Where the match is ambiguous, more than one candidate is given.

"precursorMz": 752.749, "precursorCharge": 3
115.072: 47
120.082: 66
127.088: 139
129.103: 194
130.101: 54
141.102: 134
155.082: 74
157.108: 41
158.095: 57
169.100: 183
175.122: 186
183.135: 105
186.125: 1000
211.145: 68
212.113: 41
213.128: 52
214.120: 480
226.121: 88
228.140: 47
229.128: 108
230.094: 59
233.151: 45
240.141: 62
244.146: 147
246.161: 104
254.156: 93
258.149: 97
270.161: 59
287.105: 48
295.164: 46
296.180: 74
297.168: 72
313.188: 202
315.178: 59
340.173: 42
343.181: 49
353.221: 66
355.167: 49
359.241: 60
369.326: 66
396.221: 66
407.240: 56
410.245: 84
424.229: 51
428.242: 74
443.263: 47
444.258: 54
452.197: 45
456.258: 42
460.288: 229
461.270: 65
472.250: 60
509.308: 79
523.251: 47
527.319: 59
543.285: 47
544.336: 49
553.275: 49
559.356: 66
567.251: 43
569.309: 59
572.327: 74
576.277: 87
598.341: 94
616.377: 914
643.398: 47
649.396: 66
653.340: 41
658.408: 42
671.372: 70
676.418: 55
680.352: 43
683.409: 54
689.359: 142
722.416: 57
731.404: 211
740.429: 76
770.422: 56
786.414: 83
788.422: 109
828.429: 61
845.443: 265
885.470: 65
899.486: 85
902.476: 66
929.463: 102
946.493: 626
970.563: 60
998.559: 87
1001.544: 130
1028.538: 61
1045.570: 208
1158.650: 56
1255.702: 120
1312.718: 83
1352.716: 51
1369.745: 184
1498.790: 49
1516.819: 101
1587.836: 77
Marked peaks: [(175.122, "y1 +R"), (359.241, "y3 +IA"), (460.288, "y4 +T"), (559.356, "y5 +V"), (616.377, "y6 +G"), (731.404, "y7 +D"), (845.443, "y8 +N"), (946.493, "y9 +T"), (1045.570, "y10 +V"), (1158.650, "y11 +L"), (1255.702, "y12 +P"), (1312.718, "y13 +G"), (1369.745, "y14 +G"), (1516.819, "y15 +F"), (1587.836, "y16 +A"), (214.120, "b2 +NV"), (313.188, "b3 +V"), (740.429, "b7"), (444.258, "b8++ +F"), (1001.544, "b10 +GG"), (157.108, "y1-H2O"), (158.095, "y1-NH3"), (229.128, "y2-NH3"), (443.263, "y4-NH3"), (828.429, "y8-NH3"), (929.463, "y9-NH3"), (1028.538, "y10-NH3"), (1352.716, "y14-NH3"), (1498.790, "y15-H2O"), (722.416, "b7-H2O"), (186.125, "a2"), (127.088, "internal GP-CO"), (155.082, "internal GP"), (211.145, "internal PL"), (120.082, "imm(F)")]
Proposed sequence: NVVLDKAFGGPLVTNDGVTIAR
Chance of being right: 99%
Next best: none
Molecular formula: C100H166N28O31 | Calculated mass: 2255.2274 Da | Intensity explained: 58% | Protein: Chaperonin GroEL 1 (groEL1, Q8NSS0) | Protein's organism: Corynebacterium glutamicum | Residues whose order the peaks leave open: N1-V2, L4-K6, I20-A21

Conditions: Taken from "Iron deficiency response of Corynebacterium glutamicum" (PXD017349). This one is from Corynebacterium glutamicum ATCC 13032. The sample: strain: ATCC 13032; genotype: wild type; material: cells; medium: glucose minimal medium; time: late exponential phase; treatment: regular iron; dose: 36 µM iron. Enzyme used for proteolysis: trypsin. The mass spectrometer was TripleTOF 6600.